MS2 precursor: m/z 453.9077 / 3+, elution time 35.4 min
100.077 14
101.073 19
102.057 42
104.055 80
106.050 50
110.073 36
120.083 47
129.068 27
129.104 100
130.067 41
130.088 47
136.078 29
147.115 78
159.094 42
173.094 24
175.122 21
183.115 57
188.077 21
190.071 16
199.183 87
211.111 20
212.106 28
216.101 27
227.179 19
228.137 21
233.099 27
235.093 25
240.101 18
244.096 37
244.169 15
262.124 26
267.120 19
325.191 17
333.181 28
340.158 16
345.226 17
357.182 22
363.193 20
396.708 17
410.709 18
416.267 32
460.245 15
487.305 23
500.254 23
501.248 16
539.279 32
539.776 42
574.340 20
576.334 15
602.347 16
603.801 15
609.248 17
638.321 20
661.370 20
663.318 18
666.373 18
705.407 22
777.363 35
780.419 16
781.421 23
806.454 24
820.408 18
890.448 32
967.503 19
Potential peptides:
* ILNELNYHSEK - 99%
Mods: none; Molecular formula: C60H94N16O20; Monoisotopic mass: 1358.6830 Da; Mass error: +13.4 ppm; Matched intensity: 34%; Cleavages seen: 7 of 10; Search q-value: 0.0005; From protein: Polysaccharide biosynthesis protein (CKN69_01930, A0A2R7ZYX8); Location: 123-133; Stretches of unproven order: N3-E4, S9-E10
Annotation:
129.10: y1-H2O
199.18: a2
147.12: y1
130.09: y1-NH3
102.06: Imm-E
110.07: Imm-H
777.36: y6
890.45: y7
136.08: Imm-Y
173.09: y3-H2O²⁺
500.25: y4
357.18: internal LNE
363.19: y3
227.18: b2
663.32: y5
501.25: y8-H2O²⁺

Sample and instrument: Recorded for this sample: material: bacterial cells; medium: meat simulation medium; time: exponential growth phase. Proteins were digested with trypsin. The measurements used Q Exactive HF-X as the mass spectrometer and HCD for fragmentation.